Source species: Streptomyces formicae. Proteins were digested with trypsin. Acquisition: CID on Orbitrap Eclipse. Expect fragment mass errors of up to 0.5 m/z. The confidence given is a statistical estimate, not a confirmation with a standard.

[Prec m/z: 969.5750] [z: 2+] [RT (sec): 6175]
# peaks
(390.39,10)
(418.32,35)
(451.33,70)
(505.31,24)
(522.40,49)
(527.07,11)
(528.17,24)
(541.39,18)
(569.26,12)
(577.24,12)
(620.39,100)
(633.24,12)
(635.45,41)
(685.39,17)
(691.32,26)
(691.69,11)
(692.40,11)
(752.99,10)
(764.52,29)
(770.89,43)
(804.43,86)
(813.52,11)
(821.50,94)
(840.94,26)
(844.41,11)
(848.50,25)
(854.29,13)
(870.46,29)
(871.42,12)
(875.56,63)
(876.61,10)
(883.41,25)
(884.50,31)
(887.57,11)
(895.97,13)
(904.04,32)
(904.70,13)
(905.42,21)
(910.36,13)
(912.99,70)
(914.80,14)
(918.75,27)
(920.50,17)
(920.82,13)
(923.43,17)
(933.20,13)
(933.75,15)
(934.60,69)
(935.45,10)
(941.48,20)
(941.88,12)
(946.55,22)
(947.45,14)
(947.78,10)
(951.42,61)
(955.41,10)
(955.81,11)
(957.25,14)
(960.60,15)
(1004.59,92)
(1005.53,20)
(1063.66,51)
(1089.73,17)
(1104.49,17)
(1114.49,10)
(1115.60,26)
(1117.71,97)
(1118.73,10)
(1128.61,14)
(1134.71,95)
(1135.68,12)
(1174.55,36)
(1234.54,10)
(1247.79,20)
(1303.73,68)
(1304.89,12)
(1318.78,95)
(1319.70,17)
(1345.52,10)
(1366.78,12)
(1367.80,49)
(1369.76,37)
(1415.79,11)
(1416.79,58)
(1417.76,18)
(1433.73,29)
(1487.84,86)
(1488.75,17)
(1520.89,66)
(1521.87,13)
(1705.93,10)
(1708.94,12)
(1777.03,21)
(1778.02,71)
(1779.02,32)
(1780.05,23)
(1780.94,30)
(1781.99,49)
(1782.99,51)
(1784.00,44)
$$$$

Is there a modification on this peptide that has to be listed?
Yes. Present: a TMTpro tag on the N-terminus and a TMTpro tag on K13.

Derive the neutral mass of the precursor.
1937.135 Da. Working: subtract the proton mass 1.00728 from the m/z, then multiply by 2.

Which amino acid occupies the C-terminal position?
K = lysine.

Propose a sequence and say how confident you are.
(tmtpro)-ISDALAELGELAK(tmtpro)
Est. probability: 99%
Lower-ranked matches: none

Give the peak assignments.
y1 at 451.33 | y2 at 522.40 | y3 at 635.45 | y4 at 764.52 | y5 at 821.50 | y6 at 934.60 | y7 at 1063.66 | y8 at 1134.71 | y9 at 1247.79 | y10 at 1318.78 | y11 at 1433.73 | y12 at 1520.89 | b1 at 418.32 | b2 at 505.31 | b3 at 620.39 | b4 at 691.32 | b5 at 804.43 | b6 at 875.56 | b7 at 1004.59 | b8 at 1117.71 | b9 at 1174.55 | b10 at 1303.73 | b11 at 1416.79 | b12 at 1487.84 | y11-H2O at 1415.79 | a1 at 390.39 | parent-H2O++ at 960.60 | b6 13C at 876.61 | y6 13C at 935.45 | b7 13C at 1005.53 | b8 13C at 1118.73 | y8 13C at 1135.68 | b10 13C at 1304.89 | y10 13C at 1319.70 | b11 13C at 1417.76 | b12 13C at 1488.75 | y12 13C at 1521.87

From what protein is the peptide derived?
Isocitrate dehydrogenase [NADP] (KY5_1371c, A0A291Q3V9), residues 62 to 74.

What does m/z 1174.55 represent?
The peak at m/z 1174.55 comes from b9, that is, the first 9 residues (ISDALAELG), charge 1+.